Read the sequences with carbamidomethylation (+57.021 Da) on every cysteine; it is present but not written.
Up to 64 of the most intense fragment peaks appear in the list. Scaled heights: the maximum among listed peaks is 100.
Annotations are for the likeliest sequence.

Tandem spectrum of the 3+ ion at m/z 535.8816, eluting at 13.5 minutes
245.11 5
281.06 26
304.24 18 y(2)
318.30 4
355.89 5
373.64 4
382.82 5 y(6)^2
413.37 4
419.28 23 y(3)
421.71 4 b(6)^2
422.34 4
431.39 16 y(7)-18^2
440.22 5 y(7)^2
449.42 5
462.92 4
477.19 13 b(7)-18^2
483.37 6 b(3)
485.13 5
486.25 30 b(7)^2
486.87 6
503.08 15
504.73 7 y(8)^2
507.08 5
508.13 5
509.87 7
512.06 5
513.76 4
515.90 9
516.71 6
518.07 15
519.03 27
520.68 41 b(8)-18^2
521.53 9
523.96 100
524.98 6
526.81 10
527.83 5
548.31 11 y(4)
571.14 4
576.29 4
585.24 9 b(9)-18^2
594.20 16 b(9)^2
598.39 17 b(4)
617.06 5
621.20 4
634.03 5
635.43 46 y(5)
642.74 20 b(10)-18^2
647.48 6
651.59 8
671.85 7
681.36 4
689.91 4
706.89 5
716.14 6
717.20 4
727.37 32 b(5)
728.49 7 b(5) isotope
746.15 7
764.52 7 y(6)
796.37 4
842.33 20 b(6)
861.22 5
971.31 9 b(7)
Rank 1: RYYDEDESEDER
Conf.: 99%
Modified residues: none
Formula: C65H92N18O30
Theoretical neutral mass: 1604.6227 Da
Precursor error: +0.2 ppm
Matched intensity: 49%
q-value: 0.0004
Organism: Acetobacterium wieringae
Measured neutral mass: 1604.623 Da
Order not fixed by the main ion series: R1-Y3, E11-R12

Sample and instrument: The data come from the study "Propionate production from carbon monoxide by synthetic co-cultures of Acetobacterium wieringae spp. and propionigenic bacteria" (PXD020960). The study covers Acetobacterium wieringae and Anaerotignum neopropionicum DSM 3847. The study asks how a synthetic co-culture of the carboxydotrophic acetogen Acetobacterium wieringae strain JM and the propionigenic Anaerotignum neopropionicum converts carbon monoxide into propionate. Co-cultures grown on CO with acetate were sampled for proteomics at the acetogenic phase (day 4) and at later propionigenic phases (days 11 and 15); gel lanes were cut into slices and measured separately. Sample conditions: strain: Acetobacterium wieringae strain JM + Anaerotignum neopropionicum DSM 3847; material: cell pellet; treatment: carbon monoxide with 20 mM acetate; medium: basal medium with 1 mM formate, 0.1 g/L yeast extract, 20 mM acetate, CO/N2/CO2 (50:30:20) headspace; time: day 15; extract: SDS lysate, in-gel trypsin digest; fraction: gel slice 2. Proteolysis: trypsin. Mass spectrometer: LTQ Orbitrap. Fragmentation method: CID. Expect fragment mass errors of up to 0.5 m/z.